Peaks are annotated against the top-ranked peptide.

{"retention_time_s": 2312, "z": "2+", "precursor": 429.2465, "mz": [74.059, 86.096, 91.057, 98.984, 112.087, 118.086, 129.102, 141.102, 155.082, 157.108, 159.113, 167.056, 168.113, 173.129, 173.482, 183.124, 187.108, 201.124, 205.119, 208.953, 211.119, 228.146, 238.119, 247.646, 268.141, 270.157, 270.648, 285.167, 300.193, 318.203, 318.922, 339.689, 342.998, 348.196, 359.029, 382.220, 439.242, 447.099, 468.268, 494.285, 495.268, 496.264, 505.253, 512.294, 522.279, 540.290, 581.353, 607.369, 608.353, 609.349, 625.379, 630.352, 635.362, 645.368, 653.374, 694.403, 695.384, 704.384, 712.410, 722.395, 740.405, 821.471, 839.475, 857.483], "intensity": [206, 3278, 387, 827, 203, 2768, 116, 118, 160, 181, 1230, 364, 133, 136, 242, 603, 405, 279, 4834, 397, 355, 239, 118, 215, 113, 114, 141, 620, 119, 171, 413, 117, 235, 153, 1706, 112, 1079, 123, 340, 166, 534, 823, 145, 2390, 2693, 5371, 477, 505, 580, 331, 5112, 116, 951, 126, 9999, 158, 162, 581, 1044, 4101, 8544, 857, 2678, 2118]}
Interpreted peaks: 118.086 y1 +V | 205.119 y2 +S | 318.203 y3 +L | 630.352 y7 | 228.146 b2 +RA | 285.167 b3 +G | 382.220 b4 +P | 439.242 b5 +G | 540.290 b6 +T | 270.648 b6(2+) | 653.374 b7 +L | 740.405 b8 +S | 187.108 y2-H2O | 300.193 y3-H2O | 211.119 b2-NH3 | 268.141 b3-NH3 | 522.279 b6-H2O | 635.362 b7-H2O | 722.395 b8-H2O | 512.294 a6 | 625.379 a7 | 712.410 a8 | 857.483 p | 155.082 internal GP | 173.129 internal LS-CO | 201.124 internal LS | 74.059 immonium T | 86.096 immonium L/I | 112.087 immonium R-NH3
Top hit: RAGPGTLSV
How sure: 0.99
Elemental formula: C36H64N12O12
Explained intensity: 78%
Organism: Homo sapiens
Measured neutral mass: 856.478 Da

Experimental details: The sample analysed here came from Homo sapiens. The sample: run type: fraction series; strain: SK-N-MC expressing HLA-A*02:01; material: cells; health: Ewing sarcoma; treatment: untreated; extract: HLA class I peptides (bb7.2 immunoprecipitation); fraction: 4. The peptides went into the measurement without being digested by a protease. The mass spectrometer used for acquisition was Orbitrap Fusion.